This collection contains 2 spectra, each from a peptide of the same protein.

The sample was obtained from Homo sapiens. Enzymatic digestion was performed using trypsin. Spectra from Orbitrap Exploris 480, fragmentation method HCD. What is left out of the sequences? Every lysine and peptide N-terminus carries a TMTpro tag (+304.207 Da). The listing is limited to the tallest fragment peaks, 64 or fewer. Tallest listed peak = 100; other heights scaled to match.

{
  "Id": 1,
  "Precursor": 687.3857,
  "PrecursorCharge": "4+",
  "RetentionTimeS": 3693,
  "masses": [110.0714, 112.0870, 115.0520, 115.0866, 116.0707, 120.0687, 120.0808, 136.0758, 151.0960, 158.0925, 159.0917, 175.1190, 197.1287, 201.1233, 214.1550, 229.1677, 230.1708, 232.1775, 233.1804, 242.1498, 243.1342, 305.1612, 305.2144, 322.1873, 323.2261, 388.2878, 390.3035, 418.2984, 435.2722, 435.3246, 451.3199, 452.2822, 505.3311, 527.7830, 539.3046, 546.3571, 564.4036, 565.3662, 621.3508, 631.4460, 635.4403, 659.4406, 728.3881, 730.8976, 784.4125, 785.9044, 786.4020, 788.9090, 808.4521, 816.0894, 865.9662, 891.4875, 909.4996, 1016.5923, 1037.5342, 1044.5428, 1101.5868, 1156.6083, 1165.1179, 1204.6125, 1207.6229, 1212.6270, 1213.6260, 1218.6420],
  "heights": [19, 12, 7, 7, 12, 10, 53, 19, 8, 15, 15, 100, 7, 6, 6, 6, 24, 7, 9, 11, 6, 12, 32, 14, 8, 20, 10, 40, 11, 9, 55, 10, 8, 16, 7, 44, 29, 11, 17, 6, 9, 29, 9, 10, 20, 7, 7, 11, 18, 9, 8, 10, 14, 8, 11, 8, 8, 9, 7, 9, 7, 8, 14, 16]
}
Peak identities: {"immonium R-NH3": 112.0870, "immonium F": 120.0808, "immonium Y": 136.0758, "y1-NH3": 158.0925, "immonium W": 159.0917, "y1": 175.1190, "int QL-CO": 214.1550, "int QL": 242.1498, "int LE": 243.1342, "y2-NH3": 305.1612, "intact tag": 305.2144, "y2": 322.1873, "a1": 390.3035, "b1": 418.2984, "y3": 435.2722, "y7²⁺": 527.7830, "y9³⁺": 539.3046, "b2": 546.3571, "y4": 621.3508, "a3": 631.4460, "b3": 659.4406, "y5": 784.4125, "y9²⁺": 808.4521, "y10²⁺": 865.9662, "b6": 1016.5923, "y7-NH3": 1037.5342, "y13²⁺": 1044.5428, "y15²⁺": 1165.1179}
Top candidate: LQLLEDDKENRYWIFR
Assignment confidence: 99%

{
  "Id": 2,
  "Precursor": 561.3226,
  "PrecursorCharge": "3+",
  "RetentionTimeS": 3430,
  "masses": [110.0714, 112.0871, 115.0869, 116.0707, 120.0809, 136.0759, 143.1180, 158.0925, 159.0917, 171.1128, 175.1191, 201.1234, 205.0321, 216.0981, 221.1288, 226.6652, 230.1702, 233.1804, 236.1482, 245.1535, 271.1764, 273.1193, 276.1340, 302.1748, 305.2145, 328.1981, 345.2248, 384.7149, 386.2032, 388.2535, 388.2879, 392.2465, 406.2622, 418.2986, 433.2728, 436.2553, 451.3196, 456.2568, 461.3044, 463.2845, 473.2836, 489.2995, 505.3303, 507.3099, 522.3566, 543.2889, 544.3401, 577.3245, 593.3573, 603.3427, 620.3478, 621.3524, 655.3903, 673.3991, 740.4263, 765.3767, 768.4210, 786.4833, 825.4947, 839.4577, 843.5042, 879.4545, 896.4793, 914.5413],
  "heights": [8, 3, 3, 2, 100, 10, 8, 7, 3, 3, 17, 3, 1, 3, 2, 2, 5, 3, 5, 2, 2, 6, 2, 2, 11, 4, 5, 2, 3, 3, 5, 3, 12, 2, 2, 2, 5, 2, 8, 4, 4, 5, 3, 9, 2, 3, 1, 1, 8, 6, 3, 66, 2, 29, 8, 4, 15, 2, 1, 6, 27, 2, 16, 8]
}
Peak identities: {"immonium R-NH3": 112.0871, "immonium F": 120.0809, "int GI-CO": 143.1180, "y1-NH3": 158.0925, "int GI": 171.1128, "y1": 175.1191, "int LS": 201.1234, "int TN": 216.0981, "y2-NH3": 271.1764, "int SQG": 273.1193, "int FAG": 276.1340, "intact tag": 305.2145, "y3-NH3": 328.1981, "y3": 345.2248, "int LSQG": 386.2032, "b1": 406.2622, "y4-NH3": 456.2568, "y4": 473.2836, "b2-H2O": 489.2995, "b2": 507.3099, "y5-NH3": 543.2889, "a3": 593.3573, "b3-H2O": 603.3427, "b3": 621.3524, "y6-H2O": 655.3903, "y6": 673.3991, "a4": 740.4263, "b4": 768.4210, "y7": 786.4833, "y8-H2O": 825.4947, "b5": 839.4577, "y8": 843.5042, "b6-NH3": 879.4545, "b6": 896.4793, "y9": 914.5413}
Top candidate: TTNFAGILSQGLR
Assignment confidence: 99%

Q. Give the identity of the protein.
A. Poly [ADP-ribose] polymerase 1 (PARP1, P09874).

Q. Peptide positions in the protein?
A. LQLLEDDKENRYWIFR (572-587), TTNFAGILSQGLR (866-878).

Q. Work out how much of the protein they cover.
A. Residues covered: 29; residues in the protein: 1014; coverage: 3%.